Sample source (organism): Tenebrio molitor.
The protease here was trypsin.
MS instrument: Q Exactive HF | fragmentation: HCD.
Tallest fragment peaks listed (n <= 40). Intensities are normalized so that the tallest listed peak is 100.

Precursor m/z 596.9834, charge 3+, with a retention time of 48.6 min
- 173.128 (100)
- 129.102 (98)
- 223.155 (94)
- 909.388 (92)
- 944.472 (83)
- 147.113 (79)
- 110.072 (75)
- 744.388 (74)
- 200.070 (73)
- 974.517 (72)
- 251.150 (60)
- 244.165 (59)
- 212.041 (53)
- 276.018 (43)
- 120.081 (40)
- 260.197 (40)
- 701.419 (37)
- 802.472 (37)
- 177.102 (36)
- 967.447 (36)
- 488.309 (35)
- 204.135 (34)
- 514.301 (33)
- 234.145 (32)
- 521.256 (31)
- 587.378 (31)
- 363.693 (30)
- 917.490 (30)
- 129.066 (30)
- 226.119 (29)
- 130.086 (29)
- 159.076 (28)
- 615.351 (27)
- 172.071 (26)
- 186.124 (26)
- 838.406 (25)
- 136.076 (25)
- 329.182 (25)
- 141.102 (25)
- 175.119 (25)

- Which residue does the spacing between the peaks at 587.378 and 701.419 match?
  Gap 114.041: asparagine (N), residue mass 114.043.

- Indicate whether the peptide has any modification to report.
  Yes, the following: carbamidomethylation on the N-terminus.

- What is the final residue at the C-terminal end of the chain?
  Lysine (K)

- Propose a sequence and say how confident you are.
  (+57.02)-KTGVATEAGDTNVEVLK (85%)

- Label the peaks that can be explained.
    129.102 y1-H2O
  147.113 y1
  744.388 b7
  974.517 y9
  260.197 y2
  701.419 y6
  802.472 y7
  488.309 y4
  514.301 b5
  587.378 y5
  363.693 b7-H2O^2
  917.490 y8
  130.086 y1-NH3
  615.351 b6
  186.124 b1
  329.182 int(TGVA)

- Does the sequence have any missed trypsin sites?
  1, on the C-terminal side of K1.

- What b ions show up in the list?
  b1, b5, b6 and b7.

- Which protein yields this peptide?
  Uncharacterized protein (GEV33_002021, A0A8J6HU37), residues 69 to 85 (not unique: other genes encoding it, 2).

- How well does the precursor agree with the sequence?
  Since the calculated m/z is 596.9828, the error works out to +1.0 ppm.